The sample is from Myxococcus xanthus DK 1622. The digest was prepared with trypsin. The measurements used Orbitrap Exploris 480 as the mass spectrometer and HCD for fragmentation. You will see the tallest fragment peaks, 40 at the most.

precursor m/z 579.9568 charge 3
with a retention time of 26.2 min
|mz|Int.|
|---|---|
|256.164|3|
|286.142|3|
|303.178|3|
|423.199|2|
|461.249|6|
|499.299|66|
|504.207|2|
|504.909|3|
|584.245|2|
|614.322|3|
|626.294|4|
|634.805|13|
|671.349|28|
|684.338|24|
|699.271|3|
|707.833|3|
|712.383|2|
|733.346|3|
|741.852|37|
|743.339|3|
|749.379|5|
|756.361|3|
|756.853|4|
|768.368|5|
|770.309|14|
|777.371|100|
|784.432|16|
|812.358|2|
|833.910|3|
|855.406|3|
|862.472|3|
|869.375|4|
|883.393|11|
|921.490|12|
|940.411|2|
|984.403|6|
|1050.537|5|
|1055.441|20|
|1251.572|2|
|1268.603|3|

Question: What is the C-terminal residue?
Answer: R, that is, arginine.

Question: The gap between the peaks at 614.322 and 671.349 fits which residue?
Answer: Peak-to-peak difference 57.027; matches glycine (G), residue mass 57.021.

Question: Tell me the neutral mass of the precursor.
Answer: 1736.849 Da [(m/z − 1.00728) × 3].

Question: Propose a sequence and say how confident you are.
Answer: ALADVW(diox)EHLGDPVQR - 90%

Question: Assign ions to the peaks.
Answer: y(2) (303.18), y(4) (499.30), y(5) (614.32), y(6) (671.35), y(7) (784.43), y(8) (921.49), y(8)^2+ (461.25), y(9) (1050.54), y(10) (1268.60), y(10)^2+ (634.81), y(11)^2+ (684.34), y(12)^2+ (741.85), y(13)^2+ (777.37), y(14)^2+ (833.91), b(3) (256.16), y(10)-17 (1251.57), y(10)-17^2+ (626.29), y(12)-17^2+ (733.35), y(13)-18^2+ (768.37), int(ADV) (286.14), int(HLGD) (423.20), int(ADVW(diox)) (504.21), int(VW(diox)EH) (584.25)